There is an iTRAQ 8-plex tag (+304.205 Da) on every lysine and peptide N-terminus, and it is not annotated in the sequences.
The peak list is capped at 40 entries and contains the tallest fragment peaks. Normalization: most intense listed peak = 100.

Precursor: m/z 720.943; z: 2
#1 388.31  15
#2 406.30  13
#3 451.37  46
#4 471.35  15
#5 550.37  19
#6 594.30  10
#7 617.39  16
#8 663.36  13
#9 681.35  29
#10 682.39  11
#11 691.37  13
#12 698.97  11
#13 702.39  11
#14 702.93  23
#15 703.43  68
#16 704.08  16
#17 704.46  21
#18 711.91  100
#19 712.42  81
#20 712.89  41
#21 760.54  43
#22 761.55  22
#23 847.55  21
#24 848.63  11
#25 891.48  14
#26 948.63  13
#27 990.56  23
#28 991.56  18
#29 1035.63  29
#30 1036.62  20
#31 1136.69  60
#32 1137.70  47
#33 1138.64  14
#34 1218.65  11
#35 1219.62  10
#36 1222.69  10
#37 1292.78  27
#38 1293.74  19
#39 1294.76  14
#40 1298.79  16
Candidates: {"TSTSPIVK": 0.99}
PTMs: only the fixed ones | Chemical formula: C50[13C]14H113N15[15N]2O19 | Intensity explained: 45% | Bonds covered: 6 of 7
Identified fragments: y(1)+ 451.37 | y(2)+ 550.37 | y(4)+ 760.54 | y(5)+ 847.55 | y(6)+ 948.63 | y(7)+ 1035.63 | b(1)+ 406.30 | b(3)+ 594.30 | b(4)+ 681.35 | b(6)+ 891.48 | b(7)+ 990.56 | b(4)-H2O+ or y(3)+ 663.36 | precursor-H2O++ 711.91 | b(4)+ M+1 682.39 | y(4)+ M+1 761.55 | y(5)+ M+1 848.63 | b(7)+ M+1 991.56 | y(7)+ M+1 1036.62

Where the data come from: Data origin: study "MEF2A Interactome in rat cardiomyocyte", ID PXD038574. Sample origin: Rattus norvegicus. Anti-Flag magnetic bead IP, acidic elution, trypsin digestion, iTRAQ 6-plex labelling, pooled, C18 desalting and high-pH reversed-phase fractionation; nano-LC C18 on Orbitrap Fusion with SPS-MS3 quantification. Sample conditions: strain: Sprague Dawley; material: primary neonatal cardiomyocytes; treatment: anti-Flag immunoprecipitation; medium: DMEM/F12 with 10% fetal bovine serum; mixed conditions: 3 Flag-MEF2A transfected and 3 non-transfected control IPs. Proteins were subjected to digestion with trypsin. Setup: Orbitrap Fusion, CID. Fragment masses are of low resolution, good to about 0.5 m/z.